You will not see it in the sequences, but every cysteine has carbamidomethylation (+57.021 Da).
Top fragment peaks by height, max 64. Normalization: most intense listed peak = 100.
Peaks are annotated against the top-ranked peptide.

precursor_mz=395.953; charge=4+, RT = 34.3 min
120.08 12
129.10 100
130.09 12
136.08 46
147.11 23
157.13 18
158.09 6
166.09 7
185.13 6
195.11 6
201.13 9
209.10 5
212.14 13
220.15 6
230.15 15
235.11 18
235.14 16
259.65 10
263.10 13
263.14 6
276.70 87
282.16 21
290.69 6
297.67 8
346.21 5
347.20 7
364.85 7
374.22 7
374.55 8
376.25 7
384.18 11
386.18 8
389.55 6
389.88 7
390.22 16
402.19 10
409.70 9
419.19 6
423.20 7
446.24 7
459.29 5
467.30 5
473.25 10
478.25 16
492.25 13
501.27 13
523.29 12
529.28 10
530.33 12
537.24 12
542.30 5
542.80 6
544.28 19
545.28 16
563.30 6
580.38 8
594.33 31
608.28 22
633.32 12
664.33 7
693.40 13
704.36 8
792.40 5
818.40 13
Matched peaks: 147.11 y1 +K; 633.32 y6; 704.36 y7 +A; 818.40 y8 +N; 409.70 y8 2+; 402.19 b4; 501.27 b5 +V; 664.33 b6 +Y; 129.10 y1-H2O; 130.09 y1-NH3; 384.18 b4-H2O; 136.08 Imm-Y
Top hit: KGDTVYVNAGEDKGK [very high, 99%]
Monoisotopic mass: 1579.7842 Da
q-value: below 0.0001
Order taken from the database: K1-T4, G10-G14

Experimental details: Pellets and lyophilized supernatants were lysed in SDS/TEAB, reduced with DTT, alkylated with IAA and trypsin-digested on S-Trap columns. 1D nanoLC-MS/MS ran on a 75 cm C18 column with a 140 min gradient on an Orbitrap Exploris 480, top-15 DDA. Proteins were cut into peptides with trypsin. Acquisition details: instrument Orbitrap Exploris 480, fragmentation HCD.